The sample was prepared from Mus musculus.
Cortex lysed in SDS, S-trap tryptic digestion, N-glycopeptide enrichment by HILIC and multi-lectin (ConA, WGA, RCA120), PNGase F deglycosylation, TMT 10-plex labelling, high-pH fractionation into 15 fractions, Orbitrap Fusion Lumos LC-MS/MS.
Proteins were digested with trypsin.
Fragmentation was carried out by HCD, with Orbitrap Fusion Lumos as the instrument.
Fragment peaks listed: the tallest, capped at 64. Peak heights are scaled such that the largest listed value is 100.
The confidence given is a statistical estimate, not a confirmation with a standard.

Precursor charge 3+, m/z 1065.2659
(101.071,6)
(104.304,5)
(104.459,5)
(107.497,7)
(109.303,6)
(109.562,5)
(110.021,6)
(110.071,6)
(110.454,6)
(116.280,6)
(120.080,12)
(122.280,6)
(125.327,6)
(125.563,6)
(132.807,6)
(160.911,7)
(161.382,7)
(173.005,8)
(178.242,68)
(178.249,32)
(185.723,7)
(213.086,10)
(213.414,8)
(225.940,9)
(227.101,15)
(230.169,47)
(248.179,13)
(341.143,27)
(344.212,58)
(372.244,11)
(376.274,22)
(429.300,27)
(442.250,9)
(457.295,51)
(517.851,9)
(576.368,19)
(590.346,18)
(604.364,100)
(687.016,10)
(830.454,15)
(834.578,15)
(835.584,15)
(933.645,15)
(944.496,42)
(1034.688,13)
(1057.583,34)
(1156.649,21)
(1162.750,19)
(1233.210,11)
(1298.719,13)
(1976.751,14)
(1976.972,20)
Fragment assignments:
y_1 376.274
y_3 834.578
y_4 933.645
y_5 1034.688
y_5(2+) 517.851
y_6 1162.750
b_1 344.212
b_2 457.295
b_3 604.364
b_5 830.454
b_6 944.496
b_7 1057.583
b_8 1156.649
a_2 429.300
a_3 576.368
int. PE 227.101
int. PEN 341.143
imm(Q) 101.071
imm(F) 120.080
intact tag 230.169
y_3 iso1 835.584
Proposed peptide: [TMT6plex]-NLFPENLVQAC[Carbamidomethyl]FQQIQTVTK[TMT6plex]K[TMT6plex]
Probability correct: 0.99
Modified residues: a TMT 6/10/11-plex tag on the N-terminus, carbamidomethylation on C11, a TMT 6/10/11-plex tag on K20 and a TMT 6/10/11-plex tag on K21
Formula: C136[13C]12H240N33[15N]3O39S
Share of listed intensity explained: 62%
Bonds covered: 12 of 20
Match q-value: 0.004
Source protein: Excitatory amino acid transporter 2 (Slc1a2, P43006)
Protein positions: 174-194
Protein's organism: Mus musculus
Precursor neutral mass: 3192.776 Da